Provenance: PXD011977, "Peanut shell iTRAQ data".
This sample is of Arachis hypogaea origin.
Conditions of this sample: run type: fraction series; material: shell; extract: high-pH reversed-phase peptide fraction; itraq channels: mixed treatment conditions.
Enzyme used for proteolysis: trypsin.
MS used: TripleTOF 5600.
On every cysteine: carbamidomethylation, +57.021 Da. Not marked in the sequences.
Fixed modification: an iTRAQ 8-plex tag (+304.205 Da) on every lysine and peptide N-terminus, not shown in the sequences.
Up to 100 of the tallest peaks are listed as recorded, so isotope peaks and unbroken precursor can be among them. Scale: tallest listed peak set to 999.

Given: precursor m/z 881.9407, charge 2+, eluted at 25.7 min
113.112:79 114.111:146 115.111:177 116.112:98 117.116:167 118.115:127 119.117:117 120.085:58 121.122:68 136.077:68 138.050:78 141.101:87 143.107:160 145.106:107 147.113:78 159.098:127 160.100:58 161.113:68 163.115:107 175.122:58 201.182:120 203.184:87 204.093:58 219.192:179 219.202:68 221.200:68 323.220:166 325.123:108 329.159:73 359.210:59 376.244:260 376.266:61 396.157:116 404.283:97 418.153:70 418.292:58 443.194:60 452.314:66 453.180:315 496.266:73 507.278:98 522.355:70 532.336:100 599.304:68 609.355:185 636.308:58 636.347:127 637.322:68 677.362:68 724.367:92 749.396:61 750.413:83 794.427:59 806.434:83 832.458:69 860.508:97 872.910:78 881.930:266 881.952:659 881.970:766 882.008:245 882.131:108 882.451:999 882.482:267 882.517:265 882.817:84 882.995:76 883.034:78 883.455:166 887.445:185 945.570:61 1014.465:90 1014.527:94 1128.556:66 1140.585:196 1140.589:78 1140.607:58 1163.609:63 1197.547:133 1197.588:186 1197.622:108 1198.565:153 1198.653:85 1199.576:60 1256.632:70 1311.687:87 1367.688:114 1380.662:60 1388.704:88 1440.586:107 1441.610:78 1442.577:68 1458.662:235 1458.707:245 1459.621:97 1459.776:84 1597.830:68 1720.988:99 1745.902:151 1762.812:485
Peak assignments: tag reporter at 113.112; tag reporter at 114.111; tag reporter at 115.111; tag reporter at 116.112; tag reporter at 117.116; tag reporter at 118.115; tag reporter at 119.117; tag reporter at 121.122; imm. Y at 136.077; y(1)+ at 175.122; b(1)+ at 376.244; y(5)+ at 636.347; y(7)+ at 794.427; b(5)+ at 806.434; y(11)+ at 1256.632; b(10)+ at 1311.687
Proposed sequence: AMELGYTGIAYNR
ID confidence: strong
Alternative assignments: -
Modified residues: only the fixed ones
Precursor error: -20.3 ppm
Intensity explained: 13%
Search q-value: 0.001
Order not shown by the fragments: E3-G5, T7-G8, I9-A10, Y11-N12